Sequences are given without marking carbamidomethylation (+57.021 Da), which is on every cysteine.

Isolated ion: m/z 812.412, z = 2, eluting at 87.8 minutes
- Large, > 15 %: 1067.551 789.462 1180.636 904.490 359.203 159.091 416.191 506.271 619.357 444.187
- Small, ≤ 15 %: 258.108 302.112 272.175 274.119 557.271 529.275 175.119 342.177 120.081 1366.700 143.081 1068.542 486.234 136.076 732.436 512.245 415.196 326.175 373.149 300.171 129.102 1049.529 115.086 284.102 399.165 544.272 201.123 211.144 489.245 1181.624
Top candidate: AADWIYDGILFPSR
Match confidence: almost certain
Elemental formula: C77H110N18O21 | Monoisotopic mass: 1622.8093 Da | Taxon: Sordaria macrospora | Observed mass: 1622.809 Da | Order taken from the database: P12-S13
What each peak is:
115.086 → a2
120.081 → immonium F
136.076 → immonium Y
143.081 → b2
159.091 → immonium W
175.119 → y1
258.108 → b3
272.175 → WI-28 internal
274.119 → DW-28 internal
300.171 → WI internal
302.112 → DW internal
342.177 → y3-17
359.203 → y3
373.149 → ADW internal
415.196 → DWI internal
416.191 → a4
444.187 → b4
486.234 → ADWI internal
489.245 → y4-17
506.271 → y4
529.275 → a5
557.271 → b5
619.357 → y5
732.436 → y6
789.462 → y7
904.490 → y8
1067.551 → y9
1180.636 → y10

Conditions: Sample origin: Sordaria macrospora. Experimental condition: strain: R19027 (wild type); genotype: wild type; genome: PRJNA391581; material: mycelium; time: 7 days; medium: BMM liquid medium; method: trypsin digestion, pH 8. The digestion used trypsin.